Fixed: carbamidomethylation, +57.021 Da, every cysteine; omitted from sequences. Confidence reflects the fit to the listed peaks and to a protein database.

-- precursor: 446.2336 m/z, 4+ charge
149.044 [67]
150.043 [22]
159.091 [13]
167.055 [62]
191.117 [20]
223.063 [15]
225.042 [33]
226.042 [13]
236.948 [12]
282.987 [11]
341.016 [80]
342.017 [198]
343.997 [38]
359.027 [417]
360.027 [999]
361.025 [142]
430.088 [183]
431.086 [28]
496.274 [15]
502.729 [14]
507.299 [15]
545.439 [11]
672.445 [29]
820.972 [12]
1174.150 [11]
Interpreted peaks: 507.299 y4, 496.274 y8++, 159.091 Imm-W
Suggested sequence: IVWGGYDAIYHFGRK
Confidence: about even, 60%
Close rivals: another sequence or form (about even, 40%)

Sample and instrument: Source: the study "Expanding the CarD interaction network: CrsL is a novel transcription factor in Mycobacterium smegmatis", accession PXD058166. The sample was prepared from Mycolicibacterium smegmatis. For digestion, trypsin was used. Instrument used: Orbitrap Fusion Lumos. Fragmentation used: HCD.